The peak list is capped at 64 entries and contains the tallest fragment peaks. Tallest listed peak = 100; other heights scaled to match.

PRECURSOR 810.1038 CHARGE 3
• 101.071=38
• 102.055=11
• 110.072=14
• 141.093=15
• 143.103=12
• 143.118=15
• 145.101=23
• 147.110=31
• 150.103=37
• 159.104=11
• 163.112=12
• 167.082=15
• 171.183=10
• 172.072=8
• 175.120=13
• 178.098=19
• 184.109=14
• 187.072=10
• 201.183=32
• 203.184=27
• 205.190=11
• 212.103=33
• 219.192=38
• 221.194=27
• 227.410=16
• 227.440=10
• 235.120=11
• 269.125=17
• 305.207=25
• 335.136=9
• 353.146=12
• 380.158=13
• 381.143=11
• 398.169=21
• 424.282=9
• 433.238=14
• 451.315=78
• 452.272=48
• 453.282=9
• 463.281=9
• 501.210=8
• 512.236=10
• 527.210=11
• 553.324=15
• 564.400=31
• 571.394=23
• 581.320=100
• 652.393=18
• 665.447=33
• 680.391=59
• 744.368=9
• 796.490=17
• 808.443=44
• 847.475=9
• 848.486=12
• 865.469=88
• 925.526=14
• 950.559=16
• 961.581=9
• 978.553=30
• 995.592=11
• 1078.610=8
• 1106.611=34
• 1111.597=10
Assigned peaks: {"y1": 451.315, "y2": 564.400, "y3": 665.447, "y4": 796.490, "y5": 925.526, "y7": 1111.597, "b2": 581.320, "b3": 680.391, "b4": 808.443, "b5": 865.469, "b6": 978.553, "b7": 1106.611, "a1": 424.282, "a2": 553.324, "a3": 652.393, "a6": 950.559, "a7": 1078.610, "int(NG)": 172.072, "int(PN-CO)": 184.109, "int(GE)": 187.072, "int(PN)": 212.103, "int(PNG)": 269.125, "int(PNGEE)": 527.210, "immonium Q": 101.071, "immonium E": 102.055}
Match: (itraq8)-FEVQGLQPNGEEMTLK(itraq8), probability 99%
Mods: an iTRAQ 8-plex tag on the N-terminus and an iTRAQ 8-plex tag on K16 | Chemical formula: C93[13C]14H174N26[15N]2O33S | Theoretical neutral mass: 2427.2929 Da | Explained intensity: 53% | Bonds covered: 12 of 15 | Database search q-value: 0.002 | Protein: Ubiquitin-like modifier-activating enzyme 1 (UBA1, A0A452FHX6) | Residues: 1066-1081 | Protein's organism: Capra hircus | Measured neutral mass: 2427.290 Da

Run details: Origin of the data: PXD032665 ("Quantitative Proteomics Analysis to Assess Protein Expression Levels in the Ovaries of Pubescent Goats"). Biological source: Capra hircus. Conditions of this sample: strain: Anhui white goat; material: ovary; itraq mix: prepubertal and pubertal ovaries. Protease: trypsin. The instrument was Q Exactive HF.